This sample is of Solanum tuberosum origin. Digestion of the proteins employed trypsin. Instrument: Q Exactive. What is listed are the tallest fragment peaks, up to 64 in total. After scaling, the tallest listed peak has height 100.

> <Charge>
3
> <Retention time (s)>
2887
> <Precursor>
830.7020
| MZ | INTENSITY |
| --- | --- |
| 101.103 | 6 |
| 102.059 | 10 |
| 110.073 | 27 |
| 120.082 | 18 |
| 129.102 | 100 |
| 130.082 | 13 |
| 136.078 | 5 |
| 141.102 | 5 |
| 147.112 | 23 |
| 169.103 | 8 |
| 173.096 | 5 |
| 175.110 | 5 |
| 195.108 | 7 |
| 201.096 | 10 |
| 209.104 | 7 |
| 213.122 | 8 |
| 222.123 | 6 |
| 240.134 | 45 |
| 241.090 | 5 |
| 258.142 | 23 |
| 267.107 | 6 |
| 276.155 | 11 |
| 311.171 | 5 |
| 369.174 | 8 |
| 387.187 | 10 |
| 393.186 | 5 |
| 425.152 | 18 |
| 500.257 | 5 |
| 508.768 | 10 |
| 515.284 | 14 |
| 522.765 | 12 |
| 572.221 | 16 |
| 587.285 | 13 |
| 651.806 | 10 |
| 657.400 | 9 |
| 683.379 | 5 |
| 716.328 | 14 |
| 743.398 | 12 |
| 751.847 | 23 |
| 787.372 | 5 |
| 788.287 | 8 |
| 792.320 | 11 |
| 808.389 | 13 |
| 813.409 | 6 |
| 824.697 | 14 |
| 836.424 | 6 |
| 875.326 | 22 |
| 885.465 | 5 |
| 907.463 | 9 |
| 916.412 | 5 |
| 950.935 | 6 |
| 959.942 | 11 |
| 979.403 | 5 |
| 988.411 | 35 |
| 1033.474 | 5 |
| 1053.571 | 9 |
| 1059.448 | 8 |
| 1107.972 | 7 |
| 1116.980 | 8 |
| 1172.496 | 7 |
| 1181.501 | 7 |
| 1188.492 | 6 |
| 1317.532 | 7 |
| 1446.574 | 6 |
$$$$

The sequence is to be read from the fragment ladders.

Given a precursor m/z of 830.7020 and a charge of 3+, the neutral mass equals 2489.084 Da.

For the y series, read from the C-terminus and start from water plus a proton (19.018):
y1 147.112: +128.094 = K
y2 276.155: +129.043 = E
y3 425.152: +148.997 = C(+45.99)
y4 572.221: +147.069 = F
y6 788.287: +216.066 = a gap, perhaps D + T, or E + S
y7 875.326: +87.039 = S
y8 988.411: +113.085 = L/I
y9 1059.448: +71.037 = A
y10 1188.492: +129.044 = E
y11 1317.532: +129.040 = E
y12 1446.574: +129.042 = E
From the final y ion to the full peptide (MH+): 1043.52 = an unread stretch

b series, N-terminal end first, starting from the mass of a proton (1.007):
b2 258.142: +257.135 = a gap, perhaps A + W, or E + K, or R + T
b3 387.187: +129.045 = E
b4 515.284: +128.097 = K
b(n) 836.424: +321.140 = an unread stretch
b(n) 907.463: +71.039 = A

Across the two ladders, b 907.463 to the complement of y 1446.574: 137.06 = H

Together the steps give [257.135 Da]EK[321.140 Da]AHEEEALS[216.066 Da]FC[+45.9877]EK, with each open stretch written as its mass. Any L could be I.

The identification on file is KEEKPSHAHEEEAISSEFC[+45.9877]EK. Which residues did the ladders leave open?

The gap of 257.135 is KE, calculated 257.138.
The gap of 321.140 is PSH, calculated 321.144.
The gap of 216.066 is SE, calculated 216.075.
The whole peptide comes to 2489.084 Da, against 2489.084 measured.

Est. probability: 99%
Interpreted peaks: 110.073 (imm. H), 120.082 (imm. F), 129.102 (y1-H2O), 147.112 (y1), 209.104 (HA internal), 240.134 (b2-H2O), 258.142 (b2), 267.107 (HE internal), 276.155 (y2), 369.174 (b3-H2O), 387.187 (b3), 393.186 (PSHA internal), 425.152 (y3), 515.284 (b4), 522.765 (b9++), 572.221 (y4), 587.285 (b10++), 651.806 (b11++), 716.328 (b12++), 751.847 (b13++), 788.287 (y6), 792.320 (y13++), 808.389 (b14++), 824.697 (precursor-H2O+++), 836.424 (b7), 875.326 (y7), 907.463 (b8), 950.935 (b17-H2O++), 959.942 (b17++), 979.403 (y17-H2O++), 988.411 (y8), 1033.474 (b18++), 1059.448 (y9), 1107.972 (b19++), 1116.980 (y19++), 1172.496 (b20++), 1181.501 (y20++), 1188.492 (y10), 1317.532 (y11), 1446.574 (y12)